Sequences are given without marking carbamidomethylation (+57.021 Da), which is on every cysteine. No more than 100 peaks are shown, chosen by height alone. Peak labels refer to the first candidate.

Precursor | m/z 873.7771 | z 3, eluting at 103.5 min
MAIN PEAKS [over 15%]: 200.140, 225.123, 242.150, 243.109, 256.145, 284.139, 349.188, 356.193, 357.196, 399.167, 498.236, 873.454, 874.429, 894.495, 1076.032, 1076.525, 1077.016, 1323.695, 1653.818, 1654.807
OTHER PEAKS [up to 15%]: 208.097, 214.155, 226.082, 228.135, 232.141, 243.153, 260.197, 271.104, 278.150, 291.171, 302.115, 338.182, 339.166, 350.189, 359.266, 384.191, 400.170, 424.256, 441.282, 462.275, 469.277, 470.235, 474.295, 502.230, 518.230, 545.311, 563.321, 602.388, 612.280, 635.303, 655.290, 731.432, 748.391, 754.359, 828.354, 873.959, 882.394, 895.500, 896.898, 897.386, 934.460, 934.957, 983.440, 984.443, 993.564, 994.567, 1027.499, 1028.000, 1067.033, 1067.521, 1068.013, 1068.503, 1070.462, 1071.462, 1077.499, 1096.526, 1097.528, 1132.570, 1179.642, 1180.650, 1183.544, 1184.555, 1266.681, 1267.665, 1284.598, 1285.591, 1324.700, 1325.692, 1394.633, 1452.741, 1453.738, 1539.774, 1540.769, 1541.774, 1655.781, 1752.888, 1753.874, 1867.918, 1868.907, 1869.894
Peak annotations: 260.197 (y2 +LK); 359.266 (y3 +V); 474.295 (y4 +D); 602.388 (y5 +K); 731.432 (y6 +E); 894.495 (y7 +Y); 993.564 (y8 +V); 1179.642 (y9 +W); 1266.681 (y10 +S); 1323.695 (y11 +G); 1452.741 (y12 +E); 1539.774 (y13 +S); 1653.818 (y14 +N); 1752.888 (y15 +V); 1867.918 (y16 +D); 934.460 (y16++); 1027.499 (y17++ +W); 1076.032 (y18++ +P); 1132.570 (y19++ +L); 242.150 (b2 +IQ); 356.193 (b3 +N); 469.277 (b4 +L); 1067.033 (y18-H2O++); 1067.521 (y18-NH3++); 225.123 (b2-NH3); 338.182 (b3-H2O); 339.166 (b3-NH3); 214.155 (a2); 441.282 (a4); 200.140 (internal NL-CO); 228.135 (internal NL); 243.109 (internal QN); 256.145 (internal PW-CO); 284.139 (internal PW); 302.115 (internal WD); 399.167 (internal PWD); 498.236 (internal PWDV); 612.280 (internal PWDVN); 243.153 (b2 13C); 357.196 (b3 13C); 400.170 (internal PWD 13C); 895.500 (y7 13C); 934.957 (y16++ 13C); 994.567 (y8 13C); 1028.000 (y17++ 13C); 1068.013 (y18-NH3++ 13C); 1076.525 (y18++ 13C); 1180.650 (y9 13C); 1324.700 (y11 13C); 1325.692 (y11 13C2); 1453.738 (y12 13C); 1540.769 (y13 13C); 1541.774 (y13 13C2); 1868.907 (y16 13C)
Proposed peptide: IQNLPWDVNSEGSWVYEKDVLK
Certainty: 99%
Mods: none
Calculated mass: 2618.3017 Da
Mass error: +3.0 ppm
Explained intensity: 67%
Bond coverage: 19 of 21
Organism: Bombyx mori
Precursor neutral mass: 2618.309 Da
Order not fixed by the main ion series: I1-Q2, L21-K22

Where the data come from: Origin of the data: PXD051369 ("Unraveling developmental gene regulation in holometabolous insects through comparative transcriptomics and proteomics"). Organism(s): Bombyx mori. Experimental condition: material: whole animal; time: egg, freshly laid (white); stage: egg. Proteolytic enzyme: trypsin. Instrument used: Orbitrap Exploris 480. Fragmentation used: HCD.